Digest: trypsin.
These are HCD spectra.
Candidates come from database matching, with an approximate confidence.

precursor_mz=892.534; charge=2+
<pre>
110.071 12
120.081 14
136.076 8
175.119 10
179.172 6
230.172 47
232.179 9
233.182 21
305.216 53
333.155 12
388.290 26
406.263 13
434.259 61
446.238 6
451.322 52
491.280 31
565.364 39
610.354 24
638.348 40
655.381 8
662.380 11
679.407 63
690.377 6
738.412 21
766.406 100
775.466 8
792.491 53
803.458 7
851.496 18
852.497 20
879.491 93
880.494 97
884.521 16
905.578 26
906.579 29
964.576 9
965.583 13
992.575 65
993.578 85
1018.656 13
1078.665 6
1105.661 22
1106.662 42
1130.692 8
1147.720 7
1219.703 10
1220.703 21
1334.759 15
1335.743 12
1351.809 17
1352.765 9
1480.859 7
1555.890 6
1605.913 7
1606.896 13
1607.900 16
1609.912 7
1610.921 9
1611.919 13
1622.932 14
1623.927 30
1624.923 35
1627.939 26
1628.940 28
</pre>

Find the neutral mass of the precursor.
Result 1783.053 Da; calc: (m/z − 1.00728) × 2.

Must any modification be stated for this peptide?
Yep: a TMTpro tag on the N-terminus and a TMTpro tag on K10.

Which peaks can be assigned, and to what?
451.322	y1
565.364	y2
679.407	y3
792.491	y4
905.578	y5
1018.656	y6
434.259	b1
491.280	b2
638.348	b3
766.406	b4
879.491	b5
992.575	b6
1105.661	b7
1219.703	b8
662.380	y3-NH3
775.466	y4-NH3
406.263	a1
610.354	a3
738.412	a4
851.496	a5
964.576	a6
333.155	GFQ internal
446.238	GFQL internal
120.081	immonium F
305.216	whole tag
852.497	a5 isotope
880.494	b5 isotope
906.579	y5 isotope

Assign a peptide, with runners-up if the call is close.
  (+304.21)-EGFQLLLNNK(+304.21) 99%